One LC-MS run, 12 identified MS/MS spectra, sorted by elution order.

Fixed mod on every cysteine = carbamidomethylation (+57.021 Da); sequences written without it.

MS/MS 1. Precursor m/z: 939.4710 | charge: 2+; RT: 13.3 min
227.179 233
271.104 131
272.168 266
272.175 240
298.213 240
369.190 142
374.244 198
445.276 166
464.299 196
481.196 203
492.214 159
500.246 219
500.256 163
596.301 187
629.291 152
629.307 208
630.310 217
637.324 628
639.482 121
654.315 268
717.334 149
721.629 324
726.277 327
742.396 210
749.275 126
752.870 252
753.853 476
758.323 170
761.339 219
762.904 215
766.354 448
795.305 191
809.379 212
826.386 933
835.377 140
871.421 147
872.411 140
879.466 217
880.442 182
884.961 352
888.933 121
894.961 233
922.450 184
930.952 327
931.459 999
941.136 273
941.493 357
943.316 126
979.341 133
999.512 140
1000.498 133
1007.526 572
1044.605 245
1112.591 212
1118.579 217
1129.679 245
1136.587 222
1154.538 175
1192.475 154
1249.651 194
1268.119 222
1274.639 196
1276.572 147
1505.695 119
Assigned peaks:
b2: 227.179
y2: 272.175
y3-NH3: 369.190
b3: 374.244
b4: 445.276
y4: 500.256
y5: 629.307
y10++: 637.324
y11++: 717.334
y12++: 752.870
y6: 766.354
y13++: 826.386
b7: 871.421
parent-NH3++: 930.952
b8: 999.512
y8: 1007.526
b9: 1112.591
y9-H2O: 1118.579
y9: 1136.587
b10: 1249.651
Rank 1: LIFACHEKLHENNPR, 0.99

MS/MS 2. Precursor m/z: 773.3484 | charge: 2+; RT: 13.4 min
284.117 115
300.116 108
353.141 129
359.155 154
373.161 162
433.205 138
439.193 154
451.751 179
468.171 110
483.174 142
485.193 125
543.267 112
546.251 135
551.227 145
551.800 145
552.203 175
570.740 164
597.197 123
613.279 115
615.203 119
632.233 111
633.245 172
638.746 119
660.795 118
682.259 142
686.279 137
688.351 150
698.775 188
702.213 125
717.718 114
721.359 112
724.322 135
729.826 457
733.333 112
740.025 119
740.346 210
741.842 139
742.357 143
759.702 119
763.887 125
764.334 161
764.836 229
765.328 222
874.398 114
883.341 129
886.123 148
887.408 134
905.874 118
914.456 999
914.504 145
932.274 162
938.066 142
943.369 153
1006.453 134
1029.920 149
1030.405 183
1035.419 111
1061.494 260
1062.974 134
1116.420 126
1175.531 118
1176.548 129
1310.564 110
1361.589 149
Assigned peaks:
b3: 300.116
b4-H2O: 353.141
b5-NH3: 468.171
b5: 485.193
b6-NH3: 615.203
b6: 632.233
y6: 688.351
y13++: 729.826
parent-H2O++: 764.334
parent-NH3++: 764.836
y8: 914.456
y9: 1061.494
b10: 1116.420
y10: 1175.531
y12: 1361.589
Rank 1: SPDANM[Oxidation]PEEEGVVR, 0.99

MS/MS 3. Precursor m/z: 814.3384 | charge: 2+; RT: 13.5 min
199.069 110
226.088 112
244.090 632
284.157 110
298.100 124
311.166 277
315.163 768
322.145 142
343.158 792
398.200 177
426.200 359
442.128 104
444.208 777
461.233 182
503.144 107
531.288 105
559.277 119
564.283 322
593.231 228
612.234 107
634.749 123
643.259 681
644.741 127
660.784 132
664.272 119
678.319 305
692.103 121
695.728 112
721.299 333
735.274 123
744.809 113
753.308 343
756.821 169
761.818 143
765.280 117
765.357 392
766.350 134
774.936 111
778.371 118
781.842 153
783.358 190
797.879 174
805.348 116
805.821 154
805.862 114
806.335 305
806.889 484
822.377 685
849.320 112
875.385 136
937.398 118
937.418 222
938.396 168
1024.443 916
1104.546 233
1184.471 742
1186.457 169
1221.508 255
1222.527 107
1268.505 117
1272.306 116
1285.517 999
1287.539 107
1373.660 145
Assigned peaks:
b3: 244.090
a4: 315.163
b4: 343.158
b5-H2O: 426.200
b5: 444.208
y4: 564.283
y11-NH3++: 634.749
y11++: 643.259
y5: 678.319
y13++: 721.299
y14++: 756.821
y6: 765.357
parent-H2O++: 805.348
parent-NH3++: 805.821
y7: 822.377
y8: 937.398
y9: 1024.443
y10: 1184.471
y11-CH4SO: 1221.508
y11-NH3: 1268.505
y11: 1285.517
Rank 1: DAGVTCSDGSNLEM[Oxidation]R, 0.99

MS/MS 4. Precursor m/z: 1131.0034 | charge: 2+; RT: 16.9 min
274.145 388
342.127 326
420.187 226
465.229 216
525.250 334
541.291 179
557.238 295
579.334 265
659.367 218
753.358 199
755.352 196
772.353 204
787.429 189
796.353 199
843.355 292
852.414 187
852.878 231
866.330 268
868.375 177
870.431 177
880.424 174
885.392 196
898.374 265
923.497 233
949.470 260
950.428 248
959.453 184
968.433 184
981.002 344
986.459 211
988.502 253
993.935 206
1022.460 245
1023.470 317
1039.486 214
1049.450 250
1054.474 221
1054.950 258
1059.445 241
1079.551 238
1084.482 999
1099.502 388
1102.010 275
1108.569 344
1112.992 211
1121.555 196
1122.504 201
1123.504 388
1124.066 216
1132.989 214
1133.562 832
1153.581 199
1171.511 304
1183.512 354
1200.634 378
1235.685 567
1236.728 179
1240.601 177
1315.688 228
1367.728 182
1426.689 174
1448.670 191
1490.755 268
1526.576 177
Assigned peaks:
b3: 420.187
b4: 557.238
y7: 852.414
y15++: 852.878
b7: 898.374
y8: 949.470
b18-NH3++: 1049.450
parent-NH3++: 1122.504
b10: 1183.512
Rank 1: YQQHPEDAVDEPQM[Oxidation]LTSEK, 0.90

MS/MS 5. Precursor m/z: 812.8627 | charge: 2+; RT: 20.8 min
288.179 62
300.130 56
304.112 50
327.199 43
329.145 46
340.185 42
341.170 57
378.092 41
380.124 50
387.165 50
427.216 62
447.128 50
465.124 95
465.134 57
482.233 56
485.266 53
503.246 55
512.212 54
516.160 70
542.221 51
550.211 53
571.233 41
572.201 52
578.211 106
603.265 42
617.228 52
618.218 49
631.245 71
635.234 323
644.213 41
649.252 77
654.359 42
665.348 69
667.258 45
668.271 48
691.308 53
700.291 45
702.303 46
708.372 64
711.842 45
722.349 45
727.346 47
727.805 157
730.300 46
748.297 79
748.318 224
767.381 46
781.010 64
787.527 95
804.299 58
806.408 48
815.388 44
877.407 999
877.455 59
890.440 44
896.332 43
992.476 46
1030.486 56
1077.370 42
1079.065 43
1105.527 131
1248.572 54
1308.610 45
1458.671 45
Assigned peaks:
PIE internal: 340.185
b4-H2O: 387.165
b6-CH4SO: 571.233
b6-H2O: 617.228
b6: 635.234
y12++: 727.805
b7-H2O: 730.300
b7: 748.318
y7: 877.407
y9: 1105.527
Rank 1: AVSM[Oxidation]DDIPIEDTRM[Oxidation], 0.90

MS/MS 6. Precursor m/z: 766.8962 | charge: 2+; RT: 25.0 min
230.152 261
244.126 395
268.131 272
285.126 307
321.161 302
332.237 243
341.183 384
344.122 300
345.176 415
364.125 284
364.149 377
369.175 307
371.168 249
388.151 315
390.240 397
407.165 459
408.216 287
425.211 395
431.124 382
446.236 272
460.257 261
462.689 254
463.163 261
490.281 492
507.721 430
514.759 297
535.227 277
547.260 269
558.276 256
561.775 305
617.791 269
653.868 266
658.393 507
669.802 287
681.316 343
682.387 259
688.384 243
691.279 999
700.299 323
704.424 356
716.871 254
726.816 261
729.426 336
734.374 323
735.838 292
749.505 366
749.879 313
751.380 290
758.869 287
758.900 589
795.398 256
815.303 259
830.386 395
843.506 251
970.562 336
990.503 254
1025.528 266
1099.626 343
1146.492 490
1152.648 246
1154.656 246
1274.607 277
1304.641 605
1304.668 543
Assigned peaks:
b3: 364.125
y4: 446.236
y12++: 653.868
y6: 658.393
b6: 691.279
y7: 729.426
y9: 970.562
y11-NH3: 1152.648
Rank 1: [Gln->pyro-Glu]-QDHAQQLAIVAEAR, 0.99
Likely co-fragmented peptide: TKDDLEQLTTEIK, 2+, precursor 767.40. Ions: b2 230.152, b3 345.176, y6 704.424, b7 830.386, b11 1274.607

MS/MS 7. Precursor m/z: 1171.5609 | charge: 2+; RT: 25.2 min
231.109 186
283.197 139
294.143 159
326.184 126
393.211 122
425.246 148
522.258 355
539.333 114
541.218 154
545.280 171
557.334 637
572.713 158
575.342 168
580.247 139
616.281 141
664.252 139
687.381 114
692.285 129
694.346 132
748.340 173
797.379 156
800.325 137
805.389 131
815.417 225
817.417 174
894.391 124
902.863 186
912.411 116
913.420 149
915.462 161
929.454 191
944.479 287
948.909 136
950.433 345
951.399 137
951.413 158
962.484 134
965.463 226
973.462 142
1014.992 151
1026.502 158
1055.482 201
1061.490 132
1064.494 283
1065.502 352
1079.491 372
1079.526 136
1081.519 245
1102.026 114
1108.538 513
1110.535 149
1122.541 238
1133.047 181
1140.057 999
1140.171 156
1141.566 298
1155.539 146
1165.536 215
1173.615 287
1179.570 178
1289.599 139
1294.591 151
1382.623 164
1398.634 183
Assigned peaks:
y2: 294.143
y3: 393.211
y4: 522.258
b5: 557.334
b7: 815.417
b8-H2O: 944.479
b8: 962.484
y8: 965.463
y18-H2O++: 1055.482
y9-H2O: 1061.490
y18++: 1064.494
y9: 1079.491
Rank 1: TITQIEEFSDVNEGEKEVM[Oxidation]K, 0.90

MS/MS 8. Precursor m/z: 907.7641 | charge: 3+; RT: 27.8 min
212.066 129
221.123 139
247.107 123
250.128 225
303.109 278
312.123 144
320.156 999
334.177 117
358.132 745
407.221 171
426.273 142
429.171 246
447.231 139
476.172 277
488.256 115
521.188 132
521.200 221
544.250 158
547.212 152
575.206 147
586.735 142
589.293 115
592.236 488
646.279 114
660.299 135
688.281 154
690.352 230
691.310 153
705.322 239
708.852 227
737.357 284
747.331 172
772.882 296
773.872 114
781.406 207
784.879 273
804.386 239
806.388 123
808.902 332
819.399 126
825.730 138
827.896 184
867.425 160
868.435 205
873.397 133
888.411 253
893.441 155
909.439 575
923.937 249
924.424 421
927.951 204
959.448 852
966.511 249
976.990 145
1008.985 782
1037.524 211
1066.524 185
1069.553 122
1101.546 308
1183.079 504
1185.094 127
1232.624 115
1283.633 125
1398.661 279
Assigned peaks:
b3-H2O: 212.066
AAC internal: 303.109
b4: 358.132
b5: 521.200
b6-NH3: 575.206
y5-H2O: 589.293
b6: 592.236
b7-NH3: 688.281
b7: 705.322
y13++: 708.852
y14++: 737.357
y15++: 772.882
b8: 804.386
y17++: 888.411
y18++: 923.937
y19++: 959.448
y8: 966.511
y20-CH4SO++: 976.990
y20++: 1008.985
y9: 1037.524
y13-H2O: 1398.661
Rank 1: DGGQYALVAACAAGGQGHAM[Oxidation]IVEAYPK, 0.90

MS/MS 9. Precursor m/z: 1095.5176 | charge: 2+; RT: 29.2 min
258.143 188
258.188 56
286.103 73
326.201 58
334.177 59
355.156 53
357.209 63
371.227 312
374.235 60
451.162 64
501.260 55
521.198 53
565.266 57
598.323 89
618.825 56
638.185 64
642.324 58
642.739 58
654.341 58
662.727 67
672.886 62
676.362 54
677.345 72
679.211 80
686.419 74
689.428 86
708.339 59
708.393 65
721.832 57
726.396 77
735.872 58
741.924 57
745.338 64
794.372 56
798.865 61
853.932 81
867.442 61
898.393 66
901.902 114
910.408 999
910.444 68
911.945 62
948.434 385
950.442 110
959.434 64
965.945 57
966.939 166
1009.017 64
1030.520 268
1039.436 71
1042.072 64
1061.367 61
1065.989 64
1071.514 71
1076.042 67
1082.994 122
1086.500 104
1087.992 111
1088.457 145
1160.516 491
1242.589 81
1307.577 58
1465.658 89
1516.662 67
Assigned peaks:
b3: 258.143
b4: 371.227
b7: 654.341
y7: 794.372
y18-NH3++: 901.902
y18++: 910.408
y9: 948.434
y19++: 966.939
b11: 1030.520
parent-H2O++: 1086.500
y11: 1160.516
b13: 1242.589
y12: 1307.577
y14: 1465.658
Rank 1: GSLIPEGATGFPDPGSTSENTR, 0.90

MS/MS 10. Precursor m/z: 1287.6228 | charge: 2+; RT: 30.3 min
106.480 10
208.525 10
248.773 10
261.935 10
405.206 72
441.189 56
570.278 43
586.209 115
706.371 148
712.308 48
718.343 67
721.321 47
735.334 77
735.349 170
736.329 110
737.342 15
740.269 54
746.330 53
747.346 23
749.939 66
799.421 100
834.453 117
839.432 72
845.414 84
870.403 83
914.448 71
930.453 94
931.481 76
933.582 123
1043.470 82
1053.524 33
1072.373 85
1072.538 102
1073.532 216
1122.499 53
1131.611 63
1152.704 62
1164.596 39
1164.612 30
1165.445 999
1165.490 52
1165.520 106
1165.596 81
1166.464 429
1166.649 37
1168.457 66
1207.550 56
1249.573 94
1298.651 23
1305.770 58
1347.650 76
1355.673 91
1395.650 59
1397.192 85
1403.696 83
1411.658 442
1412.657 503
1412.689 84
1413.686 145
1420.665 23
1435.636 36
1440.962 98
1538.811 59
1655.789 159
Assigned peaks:
b3: 405.206
b6: 735.349
y7: 746.330
y8: 845.414
b8-NH3: 914.448
b8: 931.481
y10: 1122.499
Rank 1: LYQAMQPVYTSGIYNVGSENPSR, 0.90

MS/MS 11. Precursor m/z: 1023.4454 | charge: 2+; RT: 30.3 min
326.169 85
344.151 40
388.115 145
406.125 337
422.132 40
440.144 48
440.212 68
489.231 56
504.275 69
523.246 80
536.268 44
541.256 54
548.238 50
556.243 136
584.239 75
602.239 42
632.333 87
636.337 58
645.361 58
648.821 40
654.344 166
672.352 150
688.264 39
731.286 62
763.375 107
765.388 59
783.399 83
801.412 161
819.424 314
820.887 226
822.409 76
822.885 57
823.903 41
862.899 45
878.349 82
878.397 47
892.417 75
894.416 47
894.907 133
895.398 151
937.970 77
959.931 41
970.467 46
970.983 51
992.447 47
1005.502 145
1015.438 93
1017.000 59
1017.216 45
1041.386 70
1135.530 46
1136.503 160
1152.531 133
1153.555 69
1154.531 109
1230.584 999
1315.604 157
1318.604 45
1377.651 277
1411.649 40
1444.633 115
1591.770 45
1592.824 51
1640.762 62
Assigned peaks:
PVE internal: 326.169
b3-H2O: 388.115
b3: 406.125
EYM[Oxidation] internal: 440.144
PVEY internal: 489.231
y4: 504.275
b5-H2O: 584.239
b5: 602.239
y5: 632.333
b6: 731.286
y6: 763.375
y13++: 820.887
y7: 892.417
y8: 1005.502
b8: 1041.386
y9: 1152.531
y10: 1315.604
y11: 1444.633
y13: 1640.762
Rank 1: EEM[Oxidation]PVEYM[Oxidation]LEMQDITR, 0.99

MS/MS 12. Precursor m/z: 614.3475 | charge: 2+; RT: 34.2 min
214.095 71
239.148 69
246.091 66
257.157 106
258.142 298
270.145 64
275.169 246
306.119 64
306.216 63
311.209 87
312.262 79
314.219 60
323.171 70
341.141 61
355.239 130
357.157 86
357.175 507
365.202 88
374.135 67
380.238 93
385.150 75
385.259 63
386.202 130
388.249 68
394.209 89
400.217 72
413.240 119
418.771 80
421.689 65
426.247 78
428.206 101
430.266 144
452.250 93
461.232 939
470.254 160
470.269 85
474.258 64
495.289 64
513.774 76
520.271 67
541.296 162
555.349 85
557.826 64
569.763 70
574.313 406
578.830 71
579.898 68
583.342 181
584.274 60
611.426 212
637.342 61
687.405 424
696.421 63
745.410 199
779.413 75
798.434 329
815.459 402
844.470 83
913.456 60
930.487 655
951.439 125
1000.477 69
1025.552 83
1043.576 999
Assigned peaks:
y2-NH3: 258.142
y2: 275.169
LDQ internal: 357.175
y3-H2O: 386.202
b4: 413.240
y4: 461.232
y9-NH3++: 513.774
b5: 541.296
y5: 574.313
y10++: 578.830
y6: 687.405
y7-NH3: 798.434
y7: 815.459
y8-NH3: 913.456
y8: 930.487
y9-H2O: 1025.552
y9: 1043.576
Rank 1: AILDQLLGEQK, 0.99

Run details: This sample is of Mus musculus origin. The sample: material: spleen macrophages; health: beta-thalassemia; genotype: Hbbth3/+ (heterozygous beta1/beta2 globin deletion). Proteolytic enzyme: trypsin. Mass spectrometer: timsTOF Pro 2.